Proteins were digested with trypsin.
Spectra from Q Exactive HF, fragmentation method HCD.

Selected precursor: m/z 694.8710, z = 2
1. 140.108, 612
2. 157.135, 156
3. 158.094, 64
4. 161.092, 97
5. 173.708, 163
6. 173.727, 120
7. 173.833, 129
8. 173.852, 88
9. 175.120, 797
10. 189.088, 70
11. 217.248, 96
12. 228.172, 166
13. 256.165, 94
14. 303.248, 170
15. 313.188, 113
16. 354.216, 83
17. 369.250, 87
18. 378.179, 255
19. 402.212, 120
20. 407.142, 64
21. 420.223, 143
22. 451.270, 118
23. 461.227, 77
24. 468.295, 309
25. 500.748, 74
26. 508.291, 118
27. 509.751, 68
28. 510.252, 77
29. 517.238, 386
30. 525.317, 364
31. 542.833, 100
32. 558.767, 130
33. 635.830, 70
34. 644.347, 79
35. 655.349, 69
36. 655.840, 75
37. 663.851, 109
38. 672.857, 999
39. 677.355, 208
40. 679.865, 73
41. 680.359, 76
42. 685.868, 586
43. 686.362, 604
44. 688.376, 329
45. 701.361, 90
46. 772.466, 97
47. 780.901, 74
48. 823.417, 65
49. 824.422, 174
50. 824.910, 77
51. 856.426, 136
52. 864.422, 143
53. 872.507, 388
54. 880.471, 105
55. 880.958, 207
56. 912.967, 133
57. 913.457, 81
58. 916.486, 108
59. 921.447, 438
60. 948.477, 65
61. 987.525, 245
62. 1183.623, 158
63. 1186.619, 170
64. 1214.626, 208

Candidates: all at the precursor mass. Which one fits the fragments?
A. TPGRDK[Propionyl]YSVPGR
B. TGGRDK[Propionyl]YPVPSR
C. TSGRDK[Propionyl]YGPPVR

C
Matched b and y ions per candidate: 3 for A, 3 for B and 16 for C.

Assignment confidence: fairly high
Ions assigned: y1-NH3+ = 158.094; a2+ = 161.092; y1+ = 175.120; b2+ = 189.088; y3-NH3+ = 354.216; b4+ = 402.212; y4-NH3+ = 451.270; b8++ = 461.227; y4+ = 468.295; b9-H2O++ = 500.748; y5-NH3+ = 508.291; b9++ = 509.751; b9++ isotope = 510.252; b5+ = 517.238; y5+ = 525.317; y11-NH3++ = 635.830; y11++ = 644.347; precursor-H2O++ = 685.868; precursor-NH3++ = 686.362; y6+ = 688.376; b6+ = 701.361; b7+ = 864.422; y7+ = 872.507; b8+ = 921.447; y8+ = 987.525; y10-NH3+ = 1183.623; a11+ = 1186.619; b11+ = 1214.626